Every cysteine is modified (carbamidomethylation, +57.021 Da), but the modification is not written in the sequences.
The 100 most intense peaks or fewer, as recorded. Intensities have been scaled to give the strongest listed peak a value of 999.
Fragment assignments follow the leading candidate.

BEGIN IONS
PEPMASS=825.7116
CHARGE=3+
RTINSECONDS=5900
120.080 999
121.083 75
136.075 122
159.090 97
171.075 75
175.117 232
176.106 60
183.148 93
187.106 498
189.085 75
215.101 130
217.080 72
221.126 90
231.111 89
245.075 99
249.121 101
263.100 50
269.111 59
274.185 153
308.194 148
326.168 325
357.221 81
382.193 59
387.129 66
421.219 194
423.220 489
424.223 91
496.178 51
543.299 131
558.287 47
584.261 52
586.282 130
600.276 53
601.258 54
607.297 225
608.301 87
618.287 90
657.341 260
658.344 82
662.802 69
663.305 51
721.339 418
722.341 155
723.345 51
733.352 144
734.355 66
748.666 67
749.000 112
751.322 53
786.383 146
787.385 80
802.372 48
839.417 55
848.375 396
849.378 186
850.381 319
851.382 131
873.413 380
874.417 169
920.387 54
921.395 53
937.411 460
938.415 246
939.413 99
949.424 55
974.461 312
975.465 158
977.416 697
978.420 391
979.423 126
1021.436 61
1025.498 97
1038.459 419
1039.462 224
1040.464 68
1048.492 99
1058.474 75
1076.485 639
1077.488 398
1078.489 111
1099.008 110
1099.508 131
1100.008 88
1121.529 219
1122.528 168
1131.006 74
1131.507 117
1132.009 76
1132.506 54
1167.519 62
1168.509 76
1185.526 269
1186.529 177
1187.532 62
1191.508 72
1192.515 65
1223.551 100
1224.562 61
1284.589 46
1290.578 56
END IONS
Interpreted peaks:
y1 +R: 175.117
y2 +V: 274.185
y3 +M[Oxidation]: 421.219
y4 +W: 607.297
y5 +N: 721.339
y6 +E: 850.381
y7 +S: 937.411
y8 +T: 1038.459
y9 +F: 1185.526
y10 +V: 1284.589
y15^2: 977.416
y18^2 +PPL: 1131.006
b2 +DV: 215.101
b10: 1191.508
b11 +V: 1290.578
y3-CH4SO: 357.221
y4-CH4SO: 543.299
y5-CH4SO: 657.341
y6-CH4SO: 786.383
y7-CH4SO: 873.413
y7-NH3: 920.387
y8-CH4SO: 974.461
y8-NH3: 1021.436
y9-CH4SO: 1121.529
y9-H2O: 1167.519
y9-NH3: 1168.509
y9-H2O^2: 584.261
y18-CH4SO^2: 1099.008
a2: 187.106
TS-H2O internal: 171.075
TS internal: 189.085
SE internal: 217.080
FT-CO internal: 221.126
FT-H2O internal: 231.111
DE internal: 245.075
FT internal: 249.121
FD internal: 263.100
PPL internal: 308.194
PLD internal: 326.168
PPLD internal: 423.220
PPLDY internal: 586.282
PPLDYF internal: 733.352
PLDYFD internal: 751.322
imm(F): 120.080
imm(Y): 136.075
imm(W): 159.090
imm(F) isotope: 121.083
PPLD internal isotope: 424.223
y4 isotope: 608.301
y5-CH4SO isotope: 658.344
y5 isotope: 722.341
y5 2nd isotope: 723.345
PPLDYF internal isotope: 734.355
y6-CH4SO isotope: 787.385
y6 isotope: 851.382
y7-CH4SO isotope: 874.417
y7-NH3 isotope: 921.395
y7 isotope: 938.415
y7 2nd isotope: 939.413
y8-CH4SO isotope: 975.465
y8 isotope: 1039.462
y8 2nd isotope: 1040.464
y18-CH4SO^2 isotope: 1099.508
y18-CH4SO^2 2nd isotope: 1100.008
y9-CH4SO isotope: 1122.528
y18^2 isotope: 1131.507
y18^2 2nd isotope: 1132.009
y18^2 3rd isotope: 1132.506
y9 isotope: 1186.529
y9 2nd isotope: 1187.532
b10 isotope: 1192.515
Best hit: DVPPLDYFDEVFTSENWM[Oxidation]VR [near certain, 99%]
PTMs: oxidation on M18; Elemental formula: C113H159N25O36S; Mass error: +1.2 ppm; Matched intensity: 76%; Backbone bonds with an ion: 12 of 19; Protein: Dolichyl-diphosphooligosaccharide--protein glycosyltransferase subunit STT3 (STT3, P39007); Location: 659-678; Precursor neutral mass: 2474.113 Da

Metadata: The sample analysed here came from Saccharomyces cerevisiae. Enzyme used for proteolysis: trypsin. Peptides were fragmented with HCD and the spectra were recorded on Q Exactive.